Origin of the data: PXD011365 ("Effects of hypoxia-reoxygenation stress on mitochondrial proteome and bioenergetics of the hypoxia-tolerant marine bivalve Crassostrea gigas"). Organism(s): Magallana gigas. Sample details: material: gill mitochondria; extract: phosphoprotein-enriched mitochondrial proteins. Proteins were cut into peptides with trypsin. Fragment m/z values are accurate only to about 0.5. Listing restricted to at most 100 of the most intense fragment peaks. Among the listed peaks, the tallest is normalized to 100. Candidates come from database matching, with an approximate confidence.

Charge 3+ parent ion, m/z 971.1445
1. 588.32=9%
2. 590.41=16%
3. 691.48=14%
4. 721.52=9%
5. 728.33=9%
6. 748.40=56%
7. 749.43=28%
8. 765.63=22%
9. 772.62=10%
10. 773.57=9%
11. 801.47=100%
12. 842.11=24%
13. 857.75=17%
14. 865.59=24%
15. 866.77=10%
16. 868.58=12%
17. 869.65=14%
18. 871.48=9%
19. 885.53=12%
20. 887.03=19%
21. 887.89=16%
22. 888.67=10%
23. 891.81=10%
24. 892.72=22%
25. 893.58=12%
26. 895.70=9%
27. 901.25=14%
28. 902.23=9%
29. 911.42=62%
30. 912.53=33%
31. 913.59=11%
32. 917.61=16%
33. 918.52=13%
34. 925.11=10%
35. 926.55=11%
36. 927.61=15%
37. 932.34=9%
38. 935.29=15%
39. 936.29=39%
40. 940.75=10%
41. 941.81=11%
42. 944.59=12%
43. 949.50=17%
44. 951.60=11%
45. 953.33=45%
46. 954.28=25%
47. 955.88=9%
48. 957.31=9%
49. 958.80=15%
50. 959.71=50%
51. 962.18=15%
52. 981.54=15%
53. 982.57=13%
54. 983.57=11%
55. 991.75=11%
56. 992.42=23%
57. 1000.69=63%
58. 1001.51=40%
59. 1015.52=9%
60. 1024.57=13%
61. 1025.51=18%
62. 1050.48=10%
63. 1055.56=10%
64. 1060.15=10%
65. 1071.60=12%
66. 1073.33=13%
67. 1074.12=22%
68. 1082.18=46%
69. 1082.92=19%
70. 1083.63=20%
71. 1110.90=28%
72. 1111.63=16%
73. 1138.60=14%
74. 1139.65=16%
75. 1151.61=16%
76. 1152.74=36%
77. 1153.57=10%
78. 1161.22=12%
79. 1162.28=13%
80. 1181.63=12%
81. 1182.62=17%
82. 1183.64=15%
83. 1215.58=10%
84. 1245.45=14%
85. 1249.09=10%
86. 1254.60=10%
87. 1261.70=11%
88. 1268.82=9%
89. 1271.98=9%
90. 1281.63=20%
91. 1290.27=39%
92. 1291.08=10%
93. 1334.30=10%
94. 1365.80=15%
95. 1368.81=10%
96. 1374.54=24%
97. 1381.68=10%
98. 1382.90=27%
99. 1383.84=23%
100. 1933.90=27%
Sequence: DIQNHLFIEAGQYNEN[Deamidated]LYGTSVASVK [uncertain, 40%] or DIQN[Deamidated]HLFIEAGQYNENLYGTSVASVK [outside chance, 15%] or DIQNHLFIEAGQYN[Deamidated]ENLYGTSVASVK [outside chance, 10%] or DIQNHLFIEAGQ[Deamidated]YNENLYGTSVASVK [outside chance, 10%]
Precursor neutral mass: 2910.412 Da
Interpreted peaks for the leading candidate: 590.41 y6; 691.48 y7 +T; 748.40 y8 +G; 911.42 y9 +Y; 1024.57 y10 +L; 1139.65 y11 +N[Deamidated]; 1268.82 y12 +E; 1382.90 y13 +N; 1152.74 y21++; 721.52 b6; 868.58 b7 +F; 981.54 b8 +I; 1181.63 b10 +EA; 765.63 b13++ +GQY; 887.03 b15++ +NE; 944.59 b16++ +N[Deamidated]; 1082.92 b18++ +LY; 1254.60 b22++; 1290.27 b23++ +A; 749.43 y8 iso1; 912.53 y9 iso1; 1383.84 y13 iso1